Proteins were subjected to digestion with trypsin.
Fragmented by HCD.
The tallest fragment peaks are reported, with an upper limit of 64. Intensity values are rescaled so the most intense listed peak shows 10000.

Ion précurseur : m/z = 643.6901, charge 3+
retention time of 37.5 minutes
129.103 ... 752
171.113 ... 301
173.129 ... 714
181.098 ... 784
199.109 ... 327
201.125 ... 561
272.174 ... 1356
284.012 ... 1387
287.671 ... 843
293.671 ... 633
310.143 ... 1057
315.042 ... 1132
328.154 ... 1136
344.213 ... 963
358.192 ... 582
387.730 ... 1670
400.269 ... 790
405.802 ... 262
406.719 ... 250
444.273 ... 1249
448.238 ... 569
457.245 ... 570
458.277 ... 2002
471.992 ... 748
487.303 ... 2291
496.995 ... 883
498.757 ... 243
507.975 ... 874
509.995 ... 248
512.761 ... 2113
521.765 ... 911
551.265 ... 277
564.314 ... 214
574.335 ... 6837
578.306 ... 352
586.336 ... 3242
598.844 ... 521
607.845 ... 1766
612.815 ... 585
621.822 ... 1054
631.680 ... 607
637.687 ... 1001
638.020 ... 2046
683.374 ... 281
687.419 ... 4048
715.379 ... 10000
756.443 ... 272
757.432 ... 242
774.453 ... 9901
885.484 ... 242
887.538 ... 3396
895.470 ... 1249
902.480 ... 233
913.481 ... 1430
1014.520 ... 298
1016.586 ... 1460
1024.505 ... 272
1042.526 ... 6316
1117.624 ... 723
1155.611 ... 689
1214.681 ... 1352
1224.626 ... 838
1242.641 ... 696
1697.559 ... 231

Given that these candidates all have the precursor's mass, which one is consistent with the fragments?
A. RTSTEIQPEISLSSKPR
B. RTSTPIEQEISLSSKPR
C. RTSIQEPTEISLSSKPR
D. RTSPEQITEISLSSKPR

C. Ion matches (b and y): 20 for A, 20 for B, 29 for C and 22 for D.

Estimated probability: 99%
Peaks accounted for: 715.379 = b6 | 774.453 = y7 | 574.335 = y5 | 1042.526 = b9 | 687.419 = y6 | 887.538 = y8 | 586.336 = b5 | 487.303 = y4 | 512.761 = b9-H2O++ | 638.020 = precursor-NH3+++ | 458.277 = b4 | 607.845 = y11++ | 387.730 = y7++ | 1016.586 = y9 | 913.481 = b8 | 272.174 = y2 | 1214.681 = y11 | 444.273 = y8++ | 895.470 = b8-H2O | 328.154 = int EPT | 310.143 = int EPT-H2O | 621.822 = b11++ | 637.687 = precursor-H2O+++ | 344.213 = y6++ | 521.765 = b9++ | 287.671 = y5++ | 1224.626 = b11-H2O | 400.269 = y3 | 181.098 = int PT-H2O | 1117.624 = y10 | 173.129 = int SI-CO | 1242.641 = b11 | 1155.611 = b10 | 293.671 = b5++ | 612.815 = b11-H2O++ | 358.192 = b6++ | 457.245 = b8++ | 448.238 = b8-H2O++ | 201.125 = int SI | 598.844 = y11-H2O++ | 578.306 = b10++ | 199.109 = int PT | 171.113 = int PT-CO | 756.443 = y7-H2O | 1024.505 = b9-H2O | 406.719 = b7++ | 885.484 = a8 | 757.432 = y7-NH3